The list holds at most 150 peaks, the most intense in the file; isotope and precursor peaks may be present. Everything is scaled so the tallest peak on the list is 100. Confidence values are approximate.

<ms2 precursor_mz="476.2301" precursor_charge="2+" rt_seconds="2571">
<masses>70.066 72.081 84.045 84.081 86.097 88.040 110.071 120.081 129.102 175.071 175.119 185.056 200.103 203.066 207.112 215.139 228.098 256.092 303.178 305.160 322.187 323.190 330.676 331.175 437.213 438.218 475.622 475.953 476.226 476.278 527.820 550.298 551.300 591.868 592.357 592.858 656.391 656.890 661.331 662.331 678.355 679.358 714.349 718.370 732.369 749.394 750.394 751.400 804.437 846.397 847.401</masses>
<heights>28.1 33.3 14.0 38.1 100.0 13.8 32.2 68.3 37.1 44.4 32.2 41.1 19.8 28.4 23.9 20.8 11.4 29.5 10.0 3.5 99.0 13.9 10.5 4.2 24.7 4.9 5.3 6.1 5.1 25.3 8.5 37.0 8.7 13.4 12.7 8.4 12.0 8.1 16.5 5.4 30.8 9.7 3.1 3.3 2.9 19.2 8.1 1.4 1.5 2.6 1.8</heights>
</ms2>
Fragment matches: 175.119 y1+ +R, 322.187 y2+ +F, 437.213 y3+ +D, 550.298 y4+ +L, 678.355 y5+ +Q, 749.394 y6+ +A, 203.066 b2+ +DS, 305.160 y2-NH3+, 661.331 y5-NH3+, 330.676 y5-H2O++, 732.369 y6-NH3+, 185.056 b2-H2O+, 256.092 b3-H2O+, 88.040 a1+, 175.071 a2+, 476.226 precursor++, 200.103 int. AQ, 84.045 imm(Q-NH3), 86.097 imm(L/I), 120.081 imm(F), 323.190 y2+ isotope, 331.175 y5-H2O++ isotope, 438.218 y3+ isotope, 551.300 y4+ isotope, 662.331 y5-NH3+ isotope, 679.358 y5+ isotope, 750.394 y6+ isotope, 751.400 y6+ 2nd isotope
Plausible peptides:
- DSAQLDFR [very strong, 99%]
Molecular formula: C40H62N12O15 | Matched intensity: 67% | Cleavages seen: 6 of 7 | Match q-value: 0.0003 | Protein's organism: Mus musculus | Measured neutral mass: 950.446 Da

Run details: The sample originates from Mus musculus. Sample conditions: material: nuclear extract; extract: GFP-trap immunoprecipitate. Protein cleavage by trypsin. Instrument = Q Exactive HF-X; fragmentation = HCD.